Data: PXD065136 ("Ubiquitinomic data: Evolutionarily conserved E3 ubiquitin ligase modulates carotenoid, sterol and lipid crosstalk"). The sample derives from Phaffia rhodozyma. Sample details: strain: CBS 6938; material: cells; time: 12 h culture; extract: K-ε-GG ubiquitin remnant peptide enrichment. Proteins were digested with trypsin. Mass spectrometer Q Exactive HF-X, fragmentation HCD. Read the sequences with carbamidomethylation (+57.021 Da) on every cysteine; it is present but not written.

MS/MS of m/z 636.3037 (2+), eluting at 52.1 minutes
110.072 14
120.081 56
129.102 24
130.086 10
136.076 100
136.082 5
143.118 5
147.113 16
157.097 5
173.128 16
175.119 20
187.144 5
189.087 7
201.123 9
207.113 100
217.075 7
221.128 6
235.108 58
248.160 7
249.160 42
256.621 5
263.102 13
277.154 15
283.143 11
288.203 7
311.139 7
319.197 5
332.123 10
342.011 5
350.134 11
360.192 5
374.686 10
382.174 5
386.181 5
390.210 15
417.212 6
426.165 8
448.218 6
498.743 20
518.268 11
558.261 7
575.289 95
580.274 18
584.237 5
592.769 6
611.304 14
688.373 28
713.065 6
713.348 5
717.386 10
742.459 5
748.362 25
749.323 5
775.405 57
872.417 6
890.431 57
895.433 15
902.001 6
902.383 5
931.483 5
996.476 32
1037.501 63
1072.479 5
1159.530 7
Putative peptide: AYFDSIGQSQR
Confidence in the match: confident, 99%
Calculated monoisotopic mass: 1270.5942 Da
Precursor mass error: -1.1 ppm
Cleavages seen: 8 of 10
Protein match: Glycine cleavage system P protein (A0A0F7SPZ1)
Residues: 663-673
Organism: Phaffia rhodozyma
Neutral mass: 1270.593 Da
Identified fragments: 175.119: y1, 390.210: y3, 518.268: y4, 575.289: y5, 688.373: y6, 775.405: y7, 890.431: y8, 1037.501: y9, 235.108: b2, 382.174: b3, 584.237: b5, 558.261: y5-NH3, 872.417: y8-H2O, 207.113: a2, 173.128: SI-CO internal, 201.123: SI internal, 263.102: FD internal, 283.143: YF-CO internal, 311.139: YF internal, 332.123: FDS-H2O internal, 350.134: FDS internal, 426.165: YFD internal, 120.081: immonium F, 136.076: immonium Y
Probably co-isolated: LYTFHYEATK, 2+, precursor 636.82. Ions: 147.113: y1, 248.160: y2, 277.154: b2, 319.197: y3, 611.304: y5, 748.362: y6, 895.433: y7, 996.476: y8